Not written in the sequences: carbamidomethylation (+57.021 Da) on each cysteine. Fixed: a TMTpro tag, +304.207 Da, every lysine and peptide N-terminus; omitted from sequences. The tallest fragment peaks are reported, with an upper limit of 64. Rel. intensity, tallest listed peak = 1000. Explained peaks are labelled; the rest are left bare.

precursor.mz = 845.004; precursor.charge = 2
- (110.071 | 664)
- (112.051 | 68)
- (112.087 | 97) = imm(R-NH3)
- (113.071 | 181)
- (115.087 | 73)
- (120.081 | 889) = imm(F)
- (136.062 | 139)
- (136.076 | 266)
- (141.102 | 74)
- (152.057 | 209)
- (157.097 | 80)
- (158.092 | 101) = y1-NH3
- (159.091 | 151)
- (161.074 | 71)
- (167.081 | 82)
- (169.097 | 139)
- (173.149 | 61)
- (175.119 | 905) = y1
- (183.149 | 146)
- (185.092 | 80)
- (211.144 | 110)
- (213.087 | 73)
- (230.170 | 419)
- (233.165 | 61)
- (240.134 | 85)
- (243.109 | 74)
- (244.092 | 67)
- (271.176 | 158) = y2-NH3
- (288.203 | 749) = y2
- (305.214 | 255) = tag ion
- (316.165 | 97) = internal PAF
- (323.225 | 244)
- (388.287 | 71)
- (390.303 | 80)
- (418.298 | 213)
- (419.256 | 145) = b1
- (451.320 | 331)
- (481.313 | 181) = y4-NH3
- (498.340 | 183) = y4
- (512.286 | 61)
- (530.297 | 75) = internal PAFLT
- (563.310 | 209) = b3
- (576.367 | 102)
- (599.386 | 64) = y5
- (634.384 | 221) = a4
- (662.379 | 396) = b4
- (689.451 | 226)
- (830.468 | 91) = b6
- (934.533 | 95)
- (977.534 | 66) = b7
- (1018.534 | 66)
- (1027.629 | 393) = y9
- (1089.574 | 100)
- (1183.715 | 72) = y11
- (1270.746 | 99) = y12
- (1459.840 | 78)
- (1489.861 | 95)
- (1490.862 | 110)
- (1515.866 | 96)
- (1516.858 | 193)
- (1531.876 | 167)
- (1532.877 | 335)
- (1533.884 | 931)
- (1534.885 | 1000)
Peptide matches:
1. NSGVPAFLTPLLR [confident]
Elemental formula: C72[13C]7H130N18[15N]2O20; Explained intensity: 41%; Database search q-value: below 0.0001; From protein: Huntingtin (HTT, P42858); Species: Homo sapiens; Observed mass: 1687.993 Da; Residues whose order the peaks leave open: P5-A6, P10-L11

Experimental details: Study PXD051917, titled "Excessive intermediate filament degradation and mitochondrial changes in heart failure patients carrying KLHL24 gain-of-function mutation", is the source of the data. Derived from Homo sapiens. The protease used was trypsin. Acquisition details: instrument Orbitrap Exploris 480, fragmentation HCD.